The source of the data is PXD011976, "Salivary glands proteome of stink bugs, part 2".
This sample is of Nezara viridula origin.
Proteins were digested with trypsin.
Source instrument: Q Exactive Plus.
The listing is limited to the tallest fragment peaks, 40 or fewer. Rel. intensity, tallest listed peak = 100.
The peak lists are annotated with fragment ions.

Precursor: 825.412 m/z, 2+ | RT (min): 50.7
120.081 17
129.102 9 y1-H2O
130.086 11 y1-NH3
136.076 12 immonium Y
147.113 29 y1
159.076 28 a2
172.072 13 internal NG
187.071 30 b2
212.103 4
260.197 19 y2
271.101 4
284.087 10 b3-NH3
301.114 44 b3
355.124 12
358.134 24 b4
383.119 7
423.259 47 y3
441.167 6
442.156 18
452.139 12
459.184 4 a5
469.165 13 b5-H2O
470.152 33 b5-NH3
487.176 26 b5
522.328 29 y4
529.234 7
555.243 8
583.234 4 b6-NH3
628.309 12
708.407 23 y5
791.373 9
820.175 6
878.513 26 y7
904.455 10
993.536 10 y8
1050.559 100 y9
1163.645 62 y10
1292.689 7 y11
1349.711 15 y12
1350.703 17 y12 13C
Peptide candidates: {"DANGEIGDGLWVYIK": "very strong"}
Modifications: none
Molecular formula: C75H112N18O24
Intensity explained: 83%
Bonds covered: 12 of 14
From protein: Uncharacterized protein (NEZAVI_LOCUS6972, A0A9P0H7W1)
Observed mass: 1648.809 Da